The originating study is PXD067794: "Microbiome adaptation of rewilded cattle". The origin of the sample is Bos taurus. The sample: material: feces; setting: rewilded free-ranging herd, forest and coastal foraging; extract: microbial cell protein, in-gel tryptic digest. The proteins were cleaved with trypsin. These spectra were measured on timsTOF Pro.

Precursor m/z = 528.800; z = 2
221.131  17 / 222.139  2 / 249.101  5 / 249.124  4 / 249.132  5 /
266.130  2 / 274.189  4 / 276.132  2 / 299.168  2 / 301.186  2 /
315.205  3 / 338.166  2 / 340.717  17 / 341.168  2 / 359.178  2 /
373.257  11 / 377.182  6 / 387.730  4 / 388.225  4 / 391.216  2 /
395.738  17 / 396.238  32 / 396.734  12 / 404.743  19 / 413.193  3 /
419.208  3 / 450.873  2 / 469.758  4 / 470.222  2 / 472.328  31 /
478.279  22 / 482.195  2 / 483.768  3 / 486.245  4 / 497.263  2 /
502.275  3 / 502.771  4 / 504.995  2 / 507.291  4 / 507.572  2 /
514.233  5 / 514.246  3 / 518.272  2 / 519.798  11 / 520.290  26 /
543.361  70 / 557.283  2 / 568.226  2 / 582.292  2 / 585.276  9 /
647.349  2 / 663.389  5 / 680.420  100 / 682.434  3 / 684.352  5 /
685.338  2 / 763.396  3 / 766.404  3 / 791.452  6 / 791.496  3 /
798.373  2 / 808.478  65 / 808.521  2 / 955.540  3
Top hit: TFQHAVVVR
Confidence: secure
Modified residues: none; Formula: C48H77N15O12; Theoretical neutral mass: 1055.5876 Da; Matched intensity: 74%; Cleavages seen: 7 of 8; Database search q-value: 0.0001; Protein: Fc gamma binding protein (FCGBP, A0AAA9SGY6); Residues: 103-111; Species: Bos taurus; Measured neutral mass: 1055.585 Da; Order not fixed by the main ion series: V8-R9
Annotated peaks:
y2 274.189
y3 373.257
y4 472.328
y5 543.361
y6 680.420
y6^2+ 340.717
y7 808.478
y7^2+ 404.743
y8 955.540
y8^2+ 478.279
b2 249.124
b3 377.182
b4 514.246
b5 585.276
b6 684.352
y6-NH3 663.389
y7-NH3 791.452
y8-NH3^2+ 469.758
b3-H2O 359.178
a2 221.131
a4 486.245
a5 557.283
precursor-H2O^2+ 519.798
precursor-NH3^2+ 520.290
FQH internal 413.193